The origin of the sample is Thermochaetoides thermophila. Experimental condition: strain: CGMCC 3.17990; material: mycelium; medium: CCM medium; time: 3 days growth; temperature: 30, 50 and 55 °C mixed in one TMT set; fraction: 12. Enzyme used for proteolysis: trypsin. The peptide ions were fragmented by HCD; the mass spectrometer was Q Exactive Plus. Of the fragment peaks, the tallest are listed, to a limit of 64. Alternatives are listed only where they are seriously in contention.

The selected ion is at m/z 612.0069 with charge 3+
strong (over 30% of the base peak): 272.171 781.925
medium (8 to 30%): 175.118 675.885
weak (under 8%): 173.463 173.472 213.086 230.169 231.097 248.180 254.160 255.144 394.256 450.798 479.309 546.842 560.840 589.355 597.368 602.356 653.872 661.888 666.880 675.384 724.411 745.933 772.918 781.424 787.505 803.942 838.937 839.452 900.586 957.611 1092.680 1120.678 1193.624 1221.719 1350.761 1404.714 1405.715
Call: (+229.16)-AK(+229.16)ELGYTEPDPR
Estimated probability: 0.99
Monoisotopic mass: 1833.0038 Da; Protein's organism: Chaetomium thermophilum; Order taken from the database: A1-E3
Assignments:
175.12 → y1
272.17 → y2
787.51 → b3
394.26 → b3++
900.59 → b4
450.80 → b4++
957.61 → b5
479.31 → b5++
1120.68 → b6
560.84 → b6++
1221.72 → b7
1350.76 → b8
675.89 → b8++
724.41 → b9++
781.93 → b10++
254.16 → y2-H2O
255.14 → y2-NH3
602.36 → b7-H2O++
666.88 → b8-H2O++
772.92 → b10-H2O++
1092.68 → a6
213.09 → internal PD
231.10 → internal TE
230.17 → whole tag